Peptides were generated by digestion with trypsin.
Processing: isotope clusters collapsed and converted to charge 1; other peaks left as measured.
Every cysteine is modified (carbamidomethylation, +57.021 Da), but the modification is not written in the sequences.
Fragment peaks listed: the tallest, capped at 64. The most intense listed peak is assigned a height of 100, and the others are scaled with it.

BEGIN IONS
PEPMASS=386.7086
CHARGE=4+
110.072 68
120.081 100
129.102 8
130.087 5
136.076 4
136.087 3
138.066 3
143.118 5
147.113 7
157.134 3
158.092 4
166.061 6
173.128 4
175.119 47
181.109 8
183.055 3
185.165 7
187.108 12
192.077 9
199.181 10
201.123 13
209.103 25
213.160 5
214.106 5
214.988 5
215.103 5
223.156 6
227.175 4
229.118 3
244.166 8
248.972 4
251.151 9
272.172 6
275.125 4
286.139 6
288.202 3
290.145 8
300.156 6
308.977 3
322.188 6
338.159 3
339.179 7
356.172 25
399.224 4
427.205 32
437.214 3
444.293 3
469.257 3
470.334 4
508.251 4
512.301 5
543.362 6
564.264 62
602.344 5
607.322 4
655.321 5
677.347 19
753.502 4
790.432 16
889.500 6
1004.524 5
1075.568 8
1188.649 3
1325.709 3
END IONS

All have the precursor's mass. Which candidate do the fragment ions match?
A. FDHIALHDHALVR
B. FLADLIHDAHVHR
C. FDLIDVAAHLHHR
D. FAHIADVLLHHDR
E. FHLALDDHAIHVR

FAHIADVLLHHDR, choice D.

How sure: 0.99
Peak assignments: 120.081: immonium F | 110.072: immonium H | 564.264: y4 | 175.119: y1 | 427.205: y3 | 209.103: int(AH) | 356.172: b3 | 677.347: y5 | 790.432: y6 | 187.108: int(DV-CO) | 199.181: int(LL-CO) | 251.151: int(HI) | 290.145: y2 | 1075.568: y9 | 181.109: int(AH-CO) | 185.165: int(VL-CO) | 339.179: y5²⁺ | 286.139: int(ADV) | 223.156: int(HI-CO) | 322.188: int(AHI) | 889.500: y7 | 300.156: int(IAD) | 215.103: int(DV) | 655.321: b6 | 214.106: y3²⁺ | 213.160: int(VL) | 1004.524: y8 | 158.092: y1-NH3 | 399.224: int(IADV) | 227.175: int(LL) | 275.125: int(HH) | 1325.709: y11 | 469.257: b4 | 437.214: int(HIAD) | 1188.649: y10 | 338.159: b3-H2O